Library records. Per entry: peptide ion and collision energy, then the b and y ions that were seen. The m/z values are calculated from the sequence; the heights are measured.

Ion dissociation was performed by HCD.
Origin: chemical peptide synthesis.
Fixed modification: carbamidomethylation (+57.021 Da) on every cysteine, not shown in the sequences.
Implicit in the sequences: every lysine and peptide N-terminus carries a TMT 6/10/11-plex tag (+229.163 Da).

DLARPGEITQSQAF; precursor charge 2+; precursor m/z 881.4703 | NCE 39
166.086	71	y1
237.123	18	y2
345.197	100	b1
365.182	2	y3
458.281	37	b2
484.772	57	b7 2+
529.318	35	b3
541.314	11	b8 2+
591.838	19	b9 2+
655.867	45	b10 2+
699.383	37	b11 2+
763.412	37	b12 2+
798.931	10	b13 2+
839.494	2	b6
968.536	18	b7
1077.521	2	y10
1081.620	5	b8
1182.668	7	b9
1233.622	2	y11
1304.659	3	y12
1310.727	6	b10
1397.759	5	b11
1417.743	13	y13

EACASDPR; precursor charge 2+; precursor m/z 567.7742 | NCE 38
175.119	14	y1
272.172	100	y2
359.213	9	b1
430.250	4	b2
590.281	4	b3
661.318	2	b4
748.350	4	b5
863.377	52	b6

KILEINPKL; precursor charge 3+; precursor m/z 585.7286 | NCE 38
293.710	4	y3 2+
294.218	8	b1 2+
350.760	12	b2 2+
407.302	18	b3 2+
471.823	55	b4 2+
489.360	6	y2
528.365	16	b5 2+
584.879	2	y8 2+
585.387	60	b6 2+
586.413	100	y3
587.428	12	b1
633.913	2	b7 2+
700.456	14	y4
813.540	7	y5
942.639	10	b4
1168.750	2	y8
1169.766	7	b6

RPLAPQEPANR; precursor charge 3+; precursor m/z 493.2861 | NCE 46
175.119	59	y1
193.639	7	b1 2+
229.130	7	y4 2+
242.166	6	b2 2+
289.162	8	y2
298.708	12	b3 2+
334.226	21	b4 2+
360.199	14	y3
382.753	23	b5 2+
386.271	15	b1
406.206	2	y7 2+
446.782	35	b6 2+
457.252	100	y4
483.324	5	b2
511.303	26	b7 2+
559.830	7	b8 2+
586.294	14	y5
596.408	11	b3
667.445	14	b4
714.353	14	y6
764.498	2	b5
811.406	23	y7
882.443	6	y8
892.557	5	b6
995.527	1	y9
1021.599	3	b7
1092.580	9	y10

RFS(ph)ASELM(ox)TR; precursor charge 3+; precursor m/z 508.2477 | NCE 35
175.119	100	y1
193.639	64	b1 2+
267.173	29	b2 2+
268.647	4	y4 2+
350.673	39	b3 2+
386.271	10	b1
423.202	29	y3
429.707	13	b5 2+
494.229	47	b6 2+
536.286	49	y4
550.771	24	b7 2+
624.288	6	b8 2+
665.329	23	y5
752.361	27	y6
823.398	20	y7

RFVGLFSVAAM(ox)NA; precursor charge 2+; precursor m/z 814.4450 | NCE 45
204.098	9	y2
351.133	5	y3
386.271	17	b1
475.295	45	b6 2+
518.811	100	b7 2+
533.340	7	b2
568.345	33	b8 2+
603.863	24	b9 2+
632.408	4	b3
639.382	5	b10 2+
689.430	8	b4
802.514	22	b5
949.582	9	b6
1036.614	31	b7
1135.682	7	b8
1206.720	8	b9